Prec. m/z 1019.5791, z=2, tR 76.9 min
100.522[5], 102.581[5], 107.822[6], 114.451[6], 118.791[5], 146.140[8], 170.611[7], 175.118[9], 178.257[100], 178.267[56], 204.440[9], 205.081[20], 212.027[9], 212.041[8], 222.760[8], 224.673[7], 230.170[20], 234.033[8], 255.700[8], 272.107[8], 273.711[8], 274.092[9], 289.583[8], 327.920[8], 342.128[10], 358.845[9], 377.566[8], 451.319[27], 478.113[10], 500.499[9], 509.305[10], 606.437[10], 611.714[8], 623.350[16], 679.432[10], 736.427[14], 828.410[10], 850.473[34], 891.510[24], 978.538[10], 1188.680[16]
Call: [TMTpro]-GFNLNPLSPDEVK[TMTpro]
Confidence: 99%
Molecular formula: C80[13C]14H150N18[15N]4O27 | Share of listed intensity explained: 30% | From protein: p53 and DNA damage-regulated protein 1 (Pdrg1, P59048) | Protein positions: 113-125 | Taxon: Mus musculus | Observed mass: 2037.144 Da | Residues whose order the peaks leave open: G1-F2, P6-L7, P9-D10, E11-V12
Annotation: 850.473 (b5) | 451.319 (y1) | 891.510 (y5) | 623.350 (b3) | 1188.680 (y8) | 736.427 (b4) | 679.432 (y3) | 978.538 (y6) | 342.128 (internal PDE) | 509.305 (b2)

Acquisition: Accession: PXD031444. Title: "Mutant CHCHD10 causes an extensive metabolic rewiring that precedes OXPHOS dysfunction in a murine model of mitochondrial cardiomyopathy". The analysed material came from Mus musculus. Conditions of this sample: material: heart. The proteins were cleaved with trypsin. Run on Orbitrap Fusion Lumos, fragmented with HCD.